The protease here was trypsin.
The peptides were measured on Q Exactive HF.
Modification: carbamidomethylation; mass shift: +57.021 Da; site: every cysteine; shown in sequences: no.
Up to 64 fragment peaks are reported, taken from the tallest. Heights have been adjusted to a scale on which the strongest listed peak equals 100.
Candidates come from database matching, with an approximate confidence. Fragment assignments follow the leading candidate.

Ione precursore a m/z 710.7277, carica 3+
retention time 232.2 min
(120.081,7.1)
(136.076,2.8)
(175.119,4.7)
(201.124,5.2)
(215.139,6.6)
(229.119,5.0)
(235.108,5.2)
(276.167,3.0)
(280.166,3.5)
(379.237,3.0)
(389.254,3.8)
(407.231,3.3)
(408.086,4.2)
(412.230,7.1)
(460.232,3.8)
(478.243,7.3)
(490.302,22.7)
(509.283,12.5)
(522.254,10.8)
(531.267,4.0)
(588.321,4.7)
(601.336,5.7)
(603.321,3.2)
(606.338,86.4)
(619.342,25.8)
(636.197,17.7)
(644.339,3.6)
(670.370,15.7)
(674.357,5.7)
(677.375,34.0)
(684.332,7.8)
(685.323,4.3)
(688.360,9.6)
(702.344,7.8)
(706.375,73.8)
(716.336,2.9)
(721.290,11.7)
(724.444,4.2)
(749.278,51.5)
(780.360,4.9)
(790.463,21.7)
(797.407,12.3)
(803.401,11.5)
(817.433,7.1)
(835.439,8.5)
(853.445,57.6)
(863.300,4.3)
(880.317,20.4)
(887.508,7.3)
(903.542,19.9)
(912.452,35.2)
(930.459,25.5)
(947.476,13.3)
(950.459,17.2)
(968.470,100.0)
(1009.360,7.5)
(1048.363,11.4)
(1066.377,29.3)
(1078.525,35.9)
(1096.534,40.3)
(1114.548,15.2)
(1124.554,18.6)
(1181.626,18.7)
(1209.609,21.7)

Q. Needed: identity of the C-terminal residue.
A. Lysine, symbol K.

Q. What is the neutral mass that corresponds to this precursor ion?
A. With 1.00728 as the proton mass, (m/z − 1.00728) × 3 = 2129.161 Da.

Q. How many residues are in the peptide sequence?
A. Length: 19 residues.

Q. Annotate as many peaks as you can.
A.
136.076 → Y immonium
379.237 → int LAPP
407.231 → b4-NH3
412.230 → y3
460.232 → int PPHQ
509.283 → y4
522.254 → b5-NH3
606.338 → y5
674.357 → a6
677.375 → y6
684.332 → b6-H2O
685.323 → b6-NH3
702.344 → b6
790.463 → y7
903.542 → y8
912.452 → b8-H2O
930.459 → b8
1096.534 → b10-H2O
1114.548 → b10
1209.609 → b11-H2O

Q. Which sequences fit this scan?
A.
* QPVVDYIDPSLLLAPPHQK, probability 0.99

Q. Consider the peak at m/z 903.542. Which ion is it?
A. m/z 903.542 is assigned as y8, that is, the last 8 residues (LLAPPHQK), charge 1+.

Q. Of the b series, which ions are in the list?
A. b6, b8 and b10.

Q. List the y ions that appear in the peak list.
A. y3, y4, y5, y6, y7 and y8.